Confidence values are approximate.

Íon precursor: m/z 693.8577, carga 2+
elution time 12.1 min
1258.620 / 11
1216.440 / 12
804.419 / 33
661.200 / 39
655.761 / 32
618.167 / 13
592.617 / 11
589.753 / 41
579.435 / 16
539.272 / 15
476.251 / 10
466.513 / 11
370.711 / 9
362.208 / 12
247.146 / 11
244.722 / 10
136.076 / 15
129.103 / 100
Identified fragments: 129.103 = y1-18, 136.076 = imm. Y, 362.208 = y3, 476.251 = y4, 539.272 = y9-18^2, 804.419 = y7, 1258.620 = y10
ID: KYYQSLQNSQK
Estimated confidence: 90%
Formula: C61H95N17O20
Monoisotopic mass: 1385.6939 Da
Precursor mass error: +5.0 ppm
Share of listed intensity explained: 49%
Protein: PH domain-containing protein DDB_G0275795 (DDB_G0275795, Q1ZXL0)
Location: 216-226
Protein's organism: Dictyostelium discoideum
Residues the ladder does not order: Y2-Q4, S5-Q7, S9-K11

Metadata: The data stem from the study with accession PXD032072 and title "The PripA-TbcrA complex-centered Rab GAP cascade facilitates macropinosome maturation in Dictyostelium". Biological source: Dictyostelium discoideum. Proteins were proteolysed with trypsin. Instrument and fragmentation method: Q Exactive, HCD.